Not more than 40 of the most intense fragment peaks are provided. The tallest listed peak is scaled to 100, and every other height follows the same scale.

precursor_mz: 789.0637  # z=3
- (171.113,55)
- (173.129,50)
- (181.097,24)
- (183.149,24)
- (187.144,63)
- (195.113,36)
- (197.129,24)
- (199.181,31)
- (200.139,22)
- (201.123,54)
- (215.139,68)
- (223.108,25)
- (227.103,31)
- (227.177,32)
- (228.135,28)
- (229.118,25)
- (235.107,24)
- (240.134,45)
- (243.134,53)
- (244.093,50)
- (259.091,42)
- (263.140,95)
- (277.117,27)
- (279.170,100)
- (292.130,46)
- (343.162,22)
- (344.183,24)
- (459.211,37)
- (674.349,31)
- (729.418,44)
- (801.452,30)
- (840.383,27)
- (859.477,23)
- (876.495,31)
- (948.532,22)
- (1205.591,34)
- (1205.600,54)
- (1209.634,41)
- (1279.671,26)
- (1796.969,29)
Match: TLEVLDFVQDPC(cam)FAQGDGLIK
Certainty: likely, 80%
Also possible: none found
What each peak is: 187.14 is y3 2+, 197.13 is b2-H2O, 215.14 is b2, 344.18 is b3, 801.45 is y8, 1205.60 is y11

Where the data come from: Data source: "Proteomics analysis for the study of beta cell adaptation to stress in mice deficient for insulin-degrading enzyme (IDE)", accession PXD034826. The sample was taken from Mus musculus. Recorded for this sample: strain: NOD; material: pancreatic islets. Protease used: trypsin. The peptides were measured on timsTOF. Multiply charged fragments may be listed at their singly charged m/z, since the data were charge-deconvoluted.